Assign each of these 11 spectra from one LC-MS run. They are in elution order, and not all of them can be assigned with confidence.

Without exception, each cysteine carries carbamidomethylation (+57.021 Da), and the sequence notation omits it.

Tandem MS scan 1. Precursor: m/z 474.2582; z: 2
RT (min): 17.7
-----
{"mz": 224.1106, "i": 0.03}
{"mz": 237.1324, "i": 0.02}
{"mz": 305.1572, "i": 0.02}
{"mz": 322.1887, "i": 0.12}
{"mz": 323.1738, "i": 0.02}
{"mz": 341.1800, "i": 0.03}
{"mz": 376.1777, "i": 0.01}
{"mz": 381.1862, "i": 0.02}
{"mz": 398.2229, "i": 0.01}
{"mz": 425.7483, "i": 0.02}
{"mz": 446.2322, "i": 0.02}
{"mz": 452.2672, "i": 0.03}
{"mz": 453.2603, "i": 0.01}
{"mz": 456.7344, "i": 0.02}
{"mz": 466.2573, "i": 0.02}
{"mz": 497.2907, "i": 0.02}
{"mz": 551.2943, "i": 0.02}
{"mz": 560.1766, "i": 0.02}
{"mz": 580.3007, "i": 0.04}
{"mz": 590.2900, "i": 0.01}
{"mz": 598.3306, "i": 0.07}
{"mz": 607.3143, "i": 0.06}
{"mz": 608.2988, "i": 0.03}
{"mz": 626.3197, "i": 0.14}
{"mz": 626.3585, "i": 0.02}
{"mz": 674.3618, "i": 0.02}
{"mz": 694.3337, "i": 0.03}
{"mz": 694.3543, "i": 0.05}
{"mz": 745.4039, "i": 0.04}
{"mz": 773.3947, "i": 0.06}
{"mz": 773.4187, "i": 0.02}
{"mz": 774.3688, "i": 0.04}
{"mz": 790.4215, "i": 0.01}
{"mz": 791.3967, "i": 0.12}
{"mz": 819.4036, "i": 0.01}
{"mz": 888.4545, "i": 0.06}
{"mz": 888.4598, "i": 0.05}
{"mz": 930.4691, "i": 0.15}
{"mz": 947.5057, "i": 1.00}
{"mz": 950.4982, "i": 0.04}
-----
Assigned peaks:
m/z 237.1324: b2-NH3
m/z 305.1572: y2-NH3
m/z 322.1887: y2
m/z 341.1800: PSGV internal
m/z 381.1862: b4-NH3
m/z 497.2907: b5
m/z 590.2900: y5-NH3
m/z 598.3306: a6
m/z 607.3143: y5
m/z 626.3197: b6
m/z 694.3543: y6
m/z 745.4039: a7
m/z 773.3947: b7
m/z 774.3688: y7-NH3
m/z 791.3967: y7
m/z 947.5057: prec
Possible sequences: {"RPSGVEFR": "99%"}
Precursor mass error: +3.6 ppm
Source protein: Alpha2 macroglobulin domain-containing extracellular protein (CCNA_03686, A0A0H3CDR9)
Organism: Caulobacter vibrioides

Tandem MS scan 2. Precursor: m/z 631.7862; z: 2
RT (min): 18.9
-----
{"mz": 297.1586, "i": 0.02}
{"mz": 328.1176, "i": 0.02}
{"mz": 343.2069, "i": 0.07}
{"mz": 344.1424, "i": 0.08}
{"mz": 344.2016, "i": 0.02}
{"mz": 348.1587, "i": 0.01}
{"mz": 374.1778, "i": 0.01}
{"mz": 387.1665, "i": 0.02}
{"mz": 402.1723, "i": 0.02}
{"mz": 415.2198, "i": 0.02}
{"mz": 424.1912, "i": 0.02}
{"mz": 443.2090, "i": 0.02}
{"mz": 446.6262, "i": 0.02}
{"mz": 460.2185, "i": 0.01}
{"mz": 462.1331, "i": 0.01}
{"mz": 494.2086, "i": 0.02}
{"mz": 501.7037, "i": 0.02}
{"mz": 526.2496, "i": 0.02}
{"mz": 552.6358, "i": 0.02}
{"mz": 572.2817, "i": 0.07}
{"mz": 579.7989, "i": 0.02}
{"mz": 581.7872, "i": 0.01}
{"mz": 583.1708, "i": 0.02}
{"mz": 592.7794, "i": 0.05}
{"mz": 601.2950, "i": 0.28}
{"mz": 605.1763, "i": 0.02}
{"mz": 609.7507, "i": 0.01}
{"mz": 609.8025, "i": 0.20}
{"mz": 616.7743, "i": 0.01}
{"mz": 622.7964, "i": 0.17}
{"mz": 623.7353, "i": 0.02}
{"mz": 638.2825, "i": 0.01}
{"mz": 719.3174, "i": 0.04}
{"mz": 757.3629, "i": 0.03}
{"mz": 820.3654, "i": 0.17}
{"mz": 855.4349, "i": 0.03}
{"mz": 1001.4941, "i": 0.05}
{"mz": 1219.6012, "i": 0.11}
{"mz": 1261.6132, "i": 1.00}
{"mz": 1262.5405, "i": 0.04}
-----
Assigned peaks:
m/z 343.2069: y3
m/z 344.1424: b3
m/z 402.1723: y8-NH3(2+)
m/z 415.2198: a4
m/z 443.2090: b4
m/z 460.2185: y9(2+)
m/z 526.2496: b5-H2O
m/z 572.2817: y6
m/z 719.3174: y7
m/z 820.3654: y8
m/z 855.4349: y9-CH4SO
Possible sequences: {"EDVVTM(+15.99)GGDPAR": "90%"}
Precursor mass error: -2.4 ppm
Source protein: Aspartyl/glutamyl-tRNA(Asn/Gln) amidotransferase subunit C (gatC, B8GZJ6)
Organism: Caulobacter vibrioides

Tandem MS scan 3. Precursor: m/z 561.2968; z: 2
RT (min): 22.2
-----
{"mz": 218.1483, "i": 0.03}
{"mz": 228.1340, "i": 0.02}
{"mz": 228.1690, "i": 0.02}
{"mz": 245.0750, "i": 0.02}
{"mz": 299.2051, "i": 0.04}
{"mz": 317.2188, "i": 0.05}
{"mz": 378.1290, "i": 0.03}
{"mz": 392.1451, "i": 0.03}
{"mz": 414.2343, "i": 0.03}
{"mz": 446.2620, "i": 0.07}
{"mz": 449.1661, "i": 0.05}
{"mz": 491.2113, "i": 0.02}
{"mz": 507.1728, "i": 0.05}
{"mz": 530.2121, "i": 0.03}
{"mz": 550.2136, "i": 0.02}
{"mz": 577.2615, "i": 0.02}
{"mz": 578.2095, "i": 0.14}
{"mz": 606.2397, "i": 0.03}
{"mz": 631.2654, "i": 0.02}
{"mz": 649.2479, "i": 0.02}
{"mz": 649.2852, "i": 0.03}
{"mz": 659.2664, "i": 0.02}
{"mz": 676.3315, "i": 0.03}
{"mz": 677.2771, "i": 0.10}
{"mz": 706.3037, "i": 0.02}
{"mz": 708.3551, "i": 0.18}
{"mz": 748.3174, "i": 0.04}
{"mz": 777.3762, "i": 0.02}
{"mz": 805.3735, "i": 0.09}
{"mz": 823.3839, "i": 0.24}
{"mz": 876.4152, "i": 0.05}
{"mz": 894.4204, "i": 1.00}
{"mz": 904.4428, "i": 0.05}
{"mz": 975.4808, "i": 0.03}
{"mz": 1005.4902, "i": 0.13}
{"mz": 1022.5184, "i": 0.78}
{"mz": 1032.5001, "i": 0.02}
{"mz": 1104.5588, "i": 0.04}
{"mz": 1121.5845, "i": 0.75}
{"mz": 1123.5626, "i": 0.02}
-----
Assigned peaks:
m/z 218.1483: y2
m/z 228.1690: b2
m/z 245.0750: DE internal
m/z 299.2051: b3
m/z 317.2188: y3
m/z 378.1290: DFD internal
m/z 392.1451: FDE internal
m/z 414.2343: b4
m/z 446.2620: y4
m/z 449.1661: ADFD internal
m/z 491.2113: FDEV internal
m/z 507.1728: DFDE internal
m/z 676.3315: b6
m/z 708.3551: y6
m/z 777.3762: a7
m/z 805.3735: b7
m/z 823.3839: y7
m/z 876.4152: y8-H2O
m/z 894.4204: y8
m/z 904.4428: b8
m/z 975.4808: b9
m/z 1005.4902: y9-NH3
m/z 1022.5184: y9
m/z 1121.5845: prec
Possible sequences: {"VKADFDEVAK": "99%"}
Precursor mass error: +2.3 ppm
Source protein: Translation initiation factor IF-3 (infC, B8H312)
Organism: Caulobacter vibrioides

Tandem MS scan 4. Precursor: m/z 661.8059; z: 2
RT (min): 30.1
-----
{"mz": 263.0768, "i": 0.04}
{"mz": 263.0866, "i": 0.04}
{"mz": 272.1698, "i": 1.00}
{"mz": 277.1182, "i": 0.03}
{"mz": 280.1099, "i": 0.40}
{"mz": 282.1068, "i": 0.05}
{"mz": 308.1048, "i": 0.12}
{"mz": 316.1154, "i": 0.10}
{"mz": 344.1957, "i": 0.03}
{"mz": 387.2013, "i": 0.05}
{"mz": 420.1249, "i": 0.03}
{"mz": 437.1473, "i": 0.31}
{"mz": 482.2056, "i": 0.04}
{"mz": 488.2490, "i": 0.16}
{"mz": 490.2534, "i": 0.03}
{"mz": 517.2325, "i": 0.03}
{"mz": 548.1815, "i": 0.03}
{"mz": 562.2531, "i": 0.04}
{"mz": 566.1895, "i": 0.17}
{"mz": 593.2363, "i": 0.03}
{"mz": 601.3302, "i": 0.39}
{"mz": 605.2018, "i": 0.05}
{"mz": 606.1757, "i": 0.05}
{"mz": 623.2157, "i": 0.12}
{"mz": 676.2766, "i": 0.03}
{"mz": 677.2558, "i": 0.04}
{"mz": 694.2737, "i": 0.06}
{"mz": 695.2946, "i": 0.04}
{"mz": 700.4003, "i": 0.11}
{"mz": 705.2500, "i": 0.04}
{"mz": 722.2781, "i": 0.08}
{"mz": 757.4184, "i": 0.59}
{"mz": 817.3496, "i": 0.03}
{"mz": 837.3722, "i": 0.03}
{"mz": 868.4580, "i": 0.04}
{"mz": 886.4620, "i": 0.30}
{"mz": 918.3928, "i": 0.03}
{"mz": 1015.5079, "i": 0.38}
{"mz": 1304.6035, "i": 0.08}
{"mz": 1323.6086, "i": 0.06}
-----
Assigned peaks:
m/z 272.1698: y2
m/z 277.1182: FE internal
m/z 280.1099: a2
m/z 308.1048: b2
m/z 316.1154: EEG internal
m/z 387.2013: y3
m/z 437.1473: b3
m/z 488.2490: y4
m/z 548.1815: b4-H2O
m/z 566.1895: b4
m/z 601.3302: y5
m/z 605.2018: b5-H2O
m/z 623.2157: b5
m/z 700.4003: y6
m/z 722.2781: b6
m/z 757.4184: y7
m/z 817.3496: b7-H2O
m/z 868.4580: y8-H2O
m/z 886.4620: y8
m/z 918.3928: b8-H2O
m/z 1015.5079: y9
Possible sequences: {"CFEEGVITDPR": "99%"}
Precursor mass error: -0.0 ppm
Source protein: Multifunctional fatty acid oxidation complex subunit alpha FadJ (CCNA_00074, A0A0H3C4F3)
Organism: Caulobacter vibrioides

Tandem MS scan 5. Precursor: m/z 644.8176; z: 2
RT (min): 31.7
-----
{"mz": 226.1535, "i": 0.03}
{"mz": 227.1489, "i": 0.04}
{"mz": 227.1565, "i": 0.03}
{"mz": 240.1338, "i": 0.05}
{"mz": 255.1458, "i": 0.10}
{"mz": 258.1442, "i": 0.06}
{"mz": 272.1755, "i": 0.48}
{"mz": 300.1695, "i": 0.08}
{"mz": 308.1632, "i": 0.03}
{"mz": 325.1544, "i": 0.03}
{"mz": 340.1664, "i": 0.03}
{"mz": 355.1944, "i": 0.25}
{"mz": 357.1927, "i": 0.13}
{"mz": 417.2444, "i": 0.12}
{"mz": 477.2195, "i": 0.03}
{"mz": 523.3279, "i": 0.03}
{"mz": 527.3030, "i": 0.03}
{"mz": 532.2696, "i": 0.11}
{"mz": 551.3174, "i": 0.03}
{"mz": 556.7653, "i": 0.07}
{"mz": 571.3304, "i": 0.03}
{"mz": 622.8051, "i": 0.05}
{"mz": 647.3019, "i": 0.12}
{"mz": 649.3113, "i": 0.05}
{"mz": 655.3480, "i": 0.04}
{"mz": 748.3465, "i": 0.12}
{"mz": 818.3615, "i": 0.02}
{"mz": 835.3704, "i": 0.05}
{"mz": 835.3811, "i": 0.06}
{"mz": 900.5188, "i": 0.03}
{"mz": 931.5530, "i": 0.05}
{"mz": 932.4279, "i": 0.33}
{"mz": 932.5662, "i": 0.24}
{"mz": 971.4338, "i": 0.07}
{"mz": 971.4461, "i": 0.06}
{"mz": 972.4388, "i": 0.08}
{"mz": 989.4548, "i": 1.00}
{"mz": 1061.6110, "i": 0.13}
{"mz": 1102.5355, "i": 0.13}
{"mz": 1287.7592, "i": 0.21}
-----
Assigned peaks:
m/z 272.1755: a2
m/z 300.1695: b2
m/z 355.1944: IGPS internal
m/z 357.1927: b3
m/z 417.2444: y3
m/z 532.2696: y4
m/z 647.3019: y5
m/z 748.3465: y6
m/z 818.3615: y7-NH3
m/z 835.3811: y7
m/z 932.4279: y8
m/z 971.4461: y9-H2O
m/z 972.4388: y9-NH3
m/z 989.4548: y9
m/z 1102.5355: y10
Possible sequences: {"WIGPSTDDEIR": "90%"}
Precursor mass error: +8.6 ppm
Source protein: Ferrochelatase (hemH, B8GW40)
Organism: Caulobacter vibrioides

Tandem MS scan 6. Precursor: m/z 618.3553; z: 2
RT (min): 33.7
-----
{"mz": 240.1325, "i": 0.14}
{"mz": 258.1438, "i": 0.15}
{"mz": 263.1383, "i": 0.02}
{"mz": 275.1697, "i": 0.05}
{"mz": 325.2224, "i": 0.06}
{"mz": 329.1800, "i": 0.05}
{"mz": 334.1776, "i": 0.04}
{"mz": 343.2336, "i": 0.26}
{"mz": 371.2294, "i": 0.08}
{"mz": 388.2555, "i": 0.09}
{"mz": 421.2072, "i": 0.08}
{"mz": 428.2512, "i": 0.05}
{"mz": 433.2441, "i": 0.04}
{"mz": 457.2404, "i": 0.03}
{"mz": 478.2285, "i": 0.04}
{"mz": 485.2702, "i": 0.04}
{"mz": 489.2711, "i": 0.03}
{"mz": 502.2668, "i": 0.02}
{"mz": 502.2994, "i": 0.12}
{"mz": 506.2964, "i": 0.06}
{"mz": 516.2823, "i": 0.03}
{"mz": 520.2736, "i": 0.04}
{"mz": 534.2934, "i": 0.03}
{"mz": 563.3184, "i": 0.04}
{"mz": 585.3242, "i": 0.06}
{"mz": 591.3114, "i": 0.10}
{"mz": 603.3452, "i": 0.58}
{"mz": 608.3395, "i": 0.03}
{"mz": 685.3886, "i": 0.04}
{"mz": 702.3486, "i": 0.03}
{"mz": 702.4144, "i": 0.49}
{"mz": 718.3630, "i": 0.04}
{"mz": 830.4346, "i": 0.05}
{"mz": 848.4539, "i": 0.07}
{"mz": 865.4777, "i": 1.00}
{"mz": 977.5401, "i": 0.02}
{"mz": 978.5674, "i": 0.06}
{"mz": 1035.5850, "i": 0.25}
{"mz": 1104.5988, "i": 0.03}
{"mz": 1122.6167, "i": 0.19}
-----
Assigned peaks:
m/z 240.1325: b3-H2O
m/z 258.1438: b3
m/z 263.1383: YV internal
m/z 275.1697: y2
m/z 329.1800: TNL internal
m/z 334.1776: GIY internal
m/z 343.2336: a4
m/z 371.2294: b4
m/z 388.2555: y3
m/z 421.2072: SGIY internal
m/z 428.2512: VTNL internal
m/z 433.2441: y7(2+)
m/z 457.2404: TNLQ internal
m/z 478.2285: YVTN internal
m/z 485.2702: y4-NH3
m/z 502.2994: y4
m/z 506.2964: a5
m/z 516.2823: b5-H2O
m/z 534.2934: b5
m/z 603.3452: y5
m/z 685.3886: y6-NH3
m/z 702.4144: y6
m/z 830.4346: b8-H2O
m/z 848.4539: b8
m/z 865.4777: y7
m/z 978.5674: y8
m/z 1035.5850: y9
m/z 1104.5988: y10-H2O
m/z 1122.6167: y10
Possible sequences: {"LSGIYVTNLQK": "99%"}
Precursor mass error: +3.2 ppm
Source protein: Glutathione reductase (CCNA_02387, A0A0H3C9N8)
Organism: Caulobacter vibrioides

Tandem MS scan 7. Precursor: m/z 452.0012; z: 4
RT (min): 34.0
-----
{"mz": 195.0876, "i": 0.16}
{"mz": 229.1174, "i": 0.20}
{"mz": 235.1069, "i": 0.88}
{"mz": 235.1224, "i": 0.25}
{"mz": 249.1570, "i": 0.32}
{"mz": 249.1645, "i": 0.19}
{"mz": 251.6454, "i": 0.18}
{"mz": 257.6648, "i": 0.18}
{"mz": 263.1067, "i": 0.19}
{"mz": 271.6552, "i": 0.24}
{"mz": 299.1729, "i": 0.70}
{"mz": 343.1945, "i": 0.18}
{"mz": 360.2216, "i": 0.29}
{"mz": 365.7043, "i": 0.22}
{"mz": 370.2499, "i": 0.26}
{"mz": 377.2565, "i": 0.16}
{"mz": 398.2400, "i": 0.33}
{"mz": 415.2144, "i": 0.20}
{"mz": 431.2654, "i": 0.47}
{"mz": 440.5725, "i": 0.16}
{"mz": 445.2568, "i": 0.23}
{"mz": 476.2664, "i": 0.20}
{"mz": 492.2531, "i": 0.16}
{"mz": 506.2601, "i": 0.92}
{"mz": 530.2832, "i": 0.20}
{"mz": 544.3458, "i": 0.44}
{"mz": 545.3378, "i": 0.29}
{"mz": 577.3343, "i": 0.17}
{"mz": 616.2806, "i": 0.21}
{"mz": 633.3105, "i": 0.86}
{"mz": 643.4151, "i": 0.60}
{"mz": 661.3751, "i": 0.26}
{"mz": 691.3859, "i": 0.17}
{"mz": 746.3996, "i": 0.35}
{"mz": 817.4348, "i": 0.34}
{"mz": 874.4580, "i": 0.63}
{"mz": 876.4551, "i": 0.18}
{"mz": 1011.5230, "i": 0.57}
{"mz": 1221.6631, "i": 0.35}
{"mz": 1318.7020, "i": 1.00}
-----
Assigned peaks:
m/z 299.1729: GALG internal
m/z 445.2568: PPIH internal
m/z 476.2664: PIHGA internal
m/z 506.2601: y9(2+)
m/z 616.2806: y5-NH3
m/z 633.3105: y5
m/z 746.3996: y6
m/z 817.4348: y7
m/z 874.4580: y8
m/z 1011.5230: y9
m/z 1221.6631: y11
m/z 1318.7020: y12
Possible sequences: {"LIYPPPIHGALGTHYR": "90%"}
Precursor mass error: -1.5 ppm
Source protein: Aminobutyraldehyde dehydrogenase (CCNA_03278, A0A0H3CB81)
Organism: Caulobacter vibrioides

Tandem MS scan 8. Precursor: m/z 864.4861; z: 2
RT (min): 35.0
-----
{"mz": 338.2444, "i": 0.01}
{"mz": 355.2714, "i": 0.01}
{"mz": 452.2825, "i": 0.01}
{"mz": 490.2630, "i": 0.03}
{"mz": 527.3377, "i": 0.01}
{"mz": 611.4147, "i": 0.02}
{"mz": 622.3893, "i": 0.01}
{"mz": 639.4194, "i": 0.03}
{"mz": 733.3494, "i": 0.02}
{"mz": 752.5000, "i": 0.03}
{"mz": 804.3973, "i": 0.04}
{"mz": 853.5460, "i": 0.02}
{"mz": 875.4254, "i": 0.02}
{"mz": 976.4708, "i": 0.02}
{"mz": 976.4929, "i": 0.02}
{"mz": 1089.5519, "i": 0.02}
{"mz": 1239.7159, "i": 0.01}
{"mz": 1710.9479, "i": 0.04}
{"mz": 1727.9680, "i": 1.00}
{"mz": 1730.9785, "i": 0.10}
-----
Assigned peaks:
m/z 338.2444: b3-NH3
m/z 355.2714: b3
m/z 452.2825: b4-NH3
m/z 490.2630: y5
m/z 622.3893: b6-NH3
m/z 639.4194: b6
m/z 733.3494: y8
m/z 752.5000: b7
m/z 853.5460: b8
m/z 875.4254: y10
m/z 976.4708: y11
m/z 1089.5519: y12
m/z 1727.9680: prec
Possible sequences: {"KLLNGLLTAAGADSAGQK": "90%"}
Precursor mass error: -0.1 ppm
Source protein: Histidine--tRNA ligase (hisS, Q9A2P3)
Organism: Caulobacter vibrioides

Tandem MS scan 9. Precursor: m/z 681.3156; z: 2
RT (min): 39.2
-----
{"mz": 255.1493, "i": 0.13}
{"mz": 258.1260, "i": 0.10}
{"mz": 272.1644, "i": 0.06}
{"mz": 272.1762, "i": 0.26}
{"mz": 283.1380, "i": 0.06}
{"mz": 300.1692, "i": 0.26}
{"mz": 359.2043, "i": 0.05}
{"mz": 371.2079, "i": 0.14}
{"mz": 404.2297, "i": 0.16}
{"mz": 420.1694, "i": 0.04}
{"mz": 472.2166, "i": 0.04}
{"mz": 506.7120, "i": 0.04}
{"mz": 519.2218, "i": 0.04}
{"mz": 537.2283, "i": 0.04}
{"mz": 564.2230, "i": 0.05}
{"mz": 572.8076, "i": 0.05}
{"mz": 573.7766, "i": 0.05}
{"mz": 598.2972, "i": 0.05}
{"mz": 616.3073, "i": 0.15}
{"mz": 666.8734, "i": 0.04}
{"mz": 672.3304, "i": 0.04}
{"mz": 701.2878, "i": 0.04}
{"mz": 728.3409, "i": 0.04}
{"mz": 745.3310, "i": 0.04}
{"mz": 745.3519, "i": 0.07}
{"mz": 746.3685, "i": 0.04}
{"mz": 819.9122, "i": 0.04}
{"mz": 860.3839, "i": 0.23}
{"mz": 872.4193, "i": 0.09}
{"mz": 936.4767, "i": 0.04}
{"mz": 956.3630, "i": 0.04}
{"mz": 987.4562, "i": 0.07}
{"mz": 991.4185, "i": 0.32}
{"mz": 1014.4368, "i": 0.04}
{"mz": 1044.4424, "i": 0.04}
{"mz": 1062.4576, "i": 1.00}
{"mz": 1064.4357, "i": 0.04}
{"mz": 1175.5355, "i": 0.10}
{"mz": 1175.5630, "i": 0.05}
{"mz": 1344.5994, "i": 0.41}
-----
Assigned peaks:
m/z 258.1260: WA internal
m/z 272.1762: a2
m/z 300.1692: b2
m/z 371.2079: b3
m/z 404.2297: y3
m/z 598.2972: y5-H2O
m/z 616.3073: y5
m/z 745.3519: y6
m/z 860.3839: y7
m/z 991.4185: y8
m/z 1044.4424: y9-H2O
m/z 1062.4576: y9
m/z 1175.5355: y10
Possible sequences: {"WLAMDEPDWAK": "99%"}
Precursor mass error: +3.3 ppm
Source protein: ABC transporter-associated protein SufB (sufB, A0A0H3C9H3)
Organism: Caulobacter vibrioides

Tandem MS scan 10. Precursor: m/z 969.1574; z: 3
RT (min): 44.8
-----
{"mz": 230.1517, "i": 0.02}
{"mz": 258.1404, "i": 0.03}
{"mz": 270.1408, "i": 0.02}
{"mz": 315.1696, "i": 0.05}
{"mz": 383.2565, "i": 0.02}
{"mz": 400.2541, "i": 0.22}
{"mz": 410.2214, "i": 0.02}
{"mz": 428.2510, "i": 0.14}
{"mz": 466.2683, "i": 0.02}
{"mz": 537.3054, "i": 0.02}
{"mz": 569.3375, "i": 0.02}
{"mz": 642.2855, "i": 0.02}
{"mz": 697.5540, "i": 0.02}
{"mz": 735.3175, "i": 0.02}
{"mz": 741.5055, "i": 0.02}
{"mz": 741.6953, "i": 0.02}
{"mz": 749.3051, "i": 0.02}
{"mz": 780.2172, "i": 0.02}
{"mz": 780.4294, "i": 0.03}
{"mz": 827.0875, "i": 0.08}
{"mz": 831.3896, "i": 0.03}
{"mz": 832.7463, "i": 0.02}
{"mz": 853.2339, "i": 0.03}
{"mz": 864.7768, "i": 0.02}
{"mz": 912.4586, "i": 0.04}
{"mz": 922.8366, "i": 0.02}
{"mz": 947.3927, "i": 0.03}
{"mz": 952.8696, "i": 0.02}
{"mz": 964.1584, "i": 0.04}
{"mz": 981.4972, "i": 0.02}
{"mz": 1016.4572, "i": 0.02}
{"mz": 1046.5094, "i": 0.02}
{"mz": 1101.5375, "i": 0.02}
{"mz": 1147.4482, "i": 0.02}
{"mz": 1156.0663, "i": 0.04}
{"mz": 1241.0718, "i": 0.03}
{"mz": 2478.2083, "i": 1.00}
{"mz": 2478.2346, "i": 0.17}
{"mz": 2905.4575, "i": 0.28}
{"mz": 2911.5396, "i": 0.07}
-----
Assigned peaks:
m/z 230.1517: a3
m/z 258.1404: b3
m/z 315.1696: b4
m/z 400.2541: a5
m/z 428.2510: b5
m/z 780.4294: b9-H2O
m/z 2478.2083: y24
m/z 2905.4575: prec
Possible sequences: {"GLSGLPATTIADIIADHEAHFSDAQAAGR": "60%"}

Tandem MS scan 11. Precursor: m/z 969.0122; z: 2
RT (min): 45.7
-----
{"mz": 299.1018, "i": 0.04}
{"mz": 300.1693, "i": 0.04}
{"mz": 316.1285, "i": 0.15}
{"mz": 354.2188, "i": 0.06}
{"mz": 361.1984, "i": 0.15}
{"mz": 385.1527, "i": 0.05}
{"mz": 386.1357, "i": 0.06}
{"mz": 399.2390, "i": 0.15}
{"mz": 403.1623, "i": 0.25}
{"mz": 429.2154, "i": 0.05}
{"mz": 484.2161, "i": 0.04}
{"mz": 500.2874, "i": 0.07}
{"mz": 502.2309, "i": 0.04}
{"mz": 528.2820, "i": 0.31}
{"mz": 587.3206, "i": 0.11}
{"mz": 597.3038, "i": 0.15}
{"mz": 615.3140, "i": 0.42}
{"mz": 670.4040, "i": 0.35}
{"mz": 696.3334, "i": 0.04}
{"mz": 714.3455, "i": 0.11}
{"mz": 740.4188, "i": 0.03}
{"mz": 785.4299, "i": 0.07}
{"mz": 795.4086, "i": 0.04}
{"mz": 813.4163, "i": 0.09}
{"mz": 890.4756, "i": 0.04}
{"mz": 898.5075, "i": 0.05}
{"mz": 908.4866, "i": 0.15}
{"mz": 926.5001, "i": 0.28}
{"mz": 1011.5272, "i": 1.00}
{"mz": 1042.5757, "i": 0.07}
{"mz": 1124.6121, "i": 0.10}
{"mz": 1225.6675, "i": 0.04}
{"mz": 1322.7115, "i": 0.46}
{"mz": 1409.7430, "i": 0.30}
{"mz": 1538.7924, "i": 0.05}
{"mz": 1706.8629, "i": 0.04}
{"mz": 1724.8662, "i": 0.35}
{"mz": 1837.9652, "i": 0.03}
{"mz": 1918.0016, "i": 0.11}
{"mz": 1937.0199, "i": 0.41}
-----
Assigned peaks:
m/z 300.1693: IW internal
m/z 316.1285: WE internal
m/z 361.1984: y2
m/z 385.1527: WES-H2O internal
m/z 399.2390: b3
m/z 403.1623: WES internal
m/z 429.2154: IWE internal
m/z 500.2874: a4
m/z 528.2820: b4
m/z 587.3206: a5
m/z 597.3038: b5-H2O
m/z 615.3140: b5
m/z 670.4040: y5
m/z 785.4299: y6
m/z 795.4086: b7-H2O
m/z 813.4163: b7
m/z 898.5075: a8
m/z 908.4866: b8-H2O
m/z 926.5001: b8
m/z 1011.5272: y8
m/z 1124.6121: y9
m/z 1225.6675: y10
m/z 1322.7115: y11
m/z 1409.7430: y12
m/z 1538.7924: y13
m/z 1706.8629: y14-H2O
m/z 1724.8662: y14
m/z 1837.9652: y15
m/z 1937.0199: prec
Possible sequences: {"VIWESPTLPEDPLVWR": "50%", "VIWESPTLPEDPIVWR": "50%"}
The I/L forms fit the peaks equally well.

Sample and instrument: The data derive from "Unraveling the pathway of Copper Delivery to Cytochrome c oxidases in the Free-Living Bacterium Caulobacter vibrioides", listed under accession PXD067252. Organism(s): Caulobacter vibrioides NA1000. Experimental condition: strain: NA1000; material: whole cells. enzyme=trypsin. The mass spectrometer used for acquisition was timsTOF Pro.